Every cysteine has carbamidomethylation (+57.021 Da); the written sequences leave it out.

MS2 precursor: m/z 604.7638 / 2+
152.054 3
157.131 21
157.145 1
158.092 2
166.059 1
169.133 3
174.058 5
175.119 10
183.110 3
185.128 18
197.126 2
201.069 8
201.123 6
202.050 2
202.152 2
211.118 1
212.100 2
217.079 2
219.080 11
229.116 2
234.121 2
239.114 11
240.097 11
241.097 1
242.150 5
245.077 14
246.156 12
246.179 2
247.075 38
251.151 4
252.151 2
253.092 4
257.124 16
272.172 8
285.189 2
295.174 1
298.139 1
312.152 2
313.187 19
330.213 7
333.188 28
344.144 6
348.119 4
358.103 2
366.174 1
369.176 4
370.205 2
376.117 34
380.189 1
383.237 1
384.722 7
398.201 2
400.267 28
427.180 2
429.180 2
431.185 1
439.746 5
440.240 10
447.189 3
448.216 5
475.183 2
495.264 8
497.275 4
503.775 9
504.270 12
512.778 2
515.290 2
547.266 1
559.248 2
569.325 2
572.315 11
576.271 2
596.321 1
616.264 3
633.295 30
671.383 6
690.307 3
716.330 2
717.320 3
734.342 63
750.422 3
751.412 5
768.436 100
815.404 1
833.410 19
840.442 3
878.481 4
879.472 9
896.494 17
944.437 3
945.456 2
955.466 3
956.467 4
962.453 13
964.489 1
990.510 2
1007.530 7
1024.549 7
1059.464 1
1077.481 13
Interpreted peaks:
* 175.119 = y(1)
* 333.188 = y(3)
* 448.216 = y(4)
* 576.271 = y(5)
* 633.295 = y(6)
* 734.342 = y(7)
* 833.410 = y(8)
* 962.453 = y(9)
* 1077.481 = y(10)
* 247.075 = b(2)
* 376.117 = b(3)
* 475.183 = b(4)
* 158.092 = y(1)-NH3
* 431.185 = y(4)-NH3
* 559.248 = y(5)-NH3
* 616.264 = y(6)-NH3
* 716.330 = y(7)-H2O
* 717.320 = y(7)-NH3
* 815.404 = y(8)-H2O
* 944.437 = y(9)-H2O
* 1059.464 = y(10)-H2O
* 358.103 = b(3)-H2O
* 219.080 = a(2)
* 348.119 = a(3)
* 447.189 = a(4)
* 344.144 = int. DEV
Putative IDs: {"MDEVTGQDGTR": 0.99}
Modified residues: none; Theoretical neutral mass: 1207.5139 Da; Intensity explained: 38%; Backbone bonds with an ion: 9 of 10; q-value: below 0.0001; Taxon: Ruegeria pomeroyi; Precursor neutral mass: 1207.513 Da; Order not fixed by the main ion series: G9-T10
Probable second peptide in the scan: ALQQPVGDKPR (2+), giving b(2) 185.128, y(2) 272.172, b(3) 313.187, y(3) 400.267, y(4) 515.290, y(5) 572.315, y(6) 671.383, y(7) 768.436, y(8) 896.494, y(9) 1024.549

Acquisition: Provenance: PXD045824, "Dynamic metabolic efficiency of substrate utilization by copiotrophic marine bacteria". Organisms in this study: Alteromonas macleodii and Ruegeria pomeroyi DSS-3. Sample conditions: strain: DSS-3; material: cells; medium: glucose + acetate. Digest: trypsin. Note that the instrument was Orbitrap Fusion.